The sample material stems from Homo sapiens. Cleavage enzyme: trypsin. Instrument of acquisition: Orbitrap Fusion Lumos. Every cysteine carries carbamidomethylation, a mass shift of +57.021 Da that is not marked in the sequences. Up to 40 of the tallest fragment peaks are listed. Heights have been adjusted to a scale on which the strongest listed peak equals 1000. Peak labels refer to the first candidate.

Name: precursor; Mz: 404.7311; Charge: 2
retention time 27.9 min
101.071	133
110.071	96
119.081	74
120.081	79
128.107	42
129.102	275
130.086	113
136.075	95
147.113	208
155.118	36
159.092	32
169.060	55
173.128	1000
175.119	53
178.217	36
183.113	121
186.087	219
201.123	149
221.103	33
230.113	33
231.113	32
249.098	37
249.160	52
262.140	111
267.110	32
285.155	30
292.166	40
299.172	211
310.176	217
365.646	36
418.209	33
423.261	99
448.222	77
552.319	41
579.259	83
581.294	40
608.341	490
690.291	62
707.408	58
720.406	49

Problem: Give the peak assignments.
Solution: y1 +K (147.113), y2 +Y (310.176), y3 +L (423.261), y5 +GQ (608.341), y6 +V (707.408), b2 +TV (201.123), y1-H2O (129.102), y1-NH3 (130.086), y2-H2O (292.166), b2-H2O (183.113), a2 (173.128), int. GQ (186.087), int. VGQ (285.155), int. GQL (299.172), immonium Q (101.071), immonium Y (136.075)

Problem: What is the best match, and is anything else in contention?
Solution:
1) TVGQLYK (near certain)

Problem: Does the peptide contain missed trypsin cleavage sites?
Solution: No site was missed.